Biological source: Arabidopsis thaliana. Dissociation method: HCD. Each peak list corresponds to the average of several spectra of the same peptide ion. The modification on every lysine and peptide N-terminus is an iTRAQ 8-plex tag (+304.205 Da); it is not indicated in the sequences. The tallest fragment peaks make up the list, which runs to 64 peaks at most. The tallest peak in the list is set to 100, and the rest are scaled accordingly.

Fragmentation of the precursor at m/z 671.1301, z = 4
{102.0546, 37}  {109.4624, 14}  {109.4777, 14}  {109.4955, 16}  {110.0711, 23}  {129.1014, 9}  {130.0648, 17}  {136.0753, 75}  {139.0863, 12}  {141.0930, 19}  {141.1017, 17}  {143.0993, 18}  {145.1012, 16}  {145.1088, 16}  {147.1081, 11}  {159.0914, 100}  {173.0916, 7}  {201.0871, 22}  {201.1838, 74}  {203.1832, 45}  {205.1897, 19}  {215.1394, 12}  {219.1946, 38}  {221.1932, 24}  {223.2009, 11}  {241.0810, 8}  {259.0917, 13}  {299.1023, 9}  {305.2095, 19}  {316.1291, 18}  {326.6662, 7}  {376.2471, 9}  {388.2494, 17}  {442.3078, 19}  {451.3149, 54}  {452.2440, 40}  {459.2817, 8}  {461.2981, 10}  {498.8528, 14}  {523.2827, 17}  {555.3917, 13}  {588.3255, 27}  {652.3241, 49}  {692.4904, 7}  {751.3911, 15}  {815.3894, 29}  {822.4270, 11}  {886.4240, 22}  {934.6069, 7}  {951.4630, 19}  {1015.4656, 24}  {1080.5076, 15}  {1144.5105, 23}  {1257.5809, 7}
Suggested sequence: M[Oxidation]AEYAEELWELLKK (confident)
Mods: oxidation on M1; Elemental formula: C102[13C]21H197N26[15N]3O34S; Monoisotopic mass: 2680.4914 Da; Intensity explained: 59%; Bond coverage: 12 of 13; Species: Arabidopsis thaliana
Peak identities:
451.3149: y1
442.3078: y2(2+)
498.8528: y3(2+)
555.3917: y4(2+)
452.2440: b1
523.2827: b2
652.3241: b3
815.3894: b4
886.4240: b5
1015.4656: b6
1144.5105: b7
1257.5809: b8
459.2817: b2-CH4SO
588.3255: b3-CH4SO
751.3911: b4-CH4SO
822.4270: b5-CH4SO
951.4630: b6-CH4SO
1080.5076: b7-CH4SO
173.0916: int(AE-CO)
201.0871: int(AE)
241.0810: int(EE-H2O)
259.0917: int(EE)
316.1291: int(WE)
102.0546: imm E
136.0753: imm Y
159.0914: imm W
305.2095: cleaved tag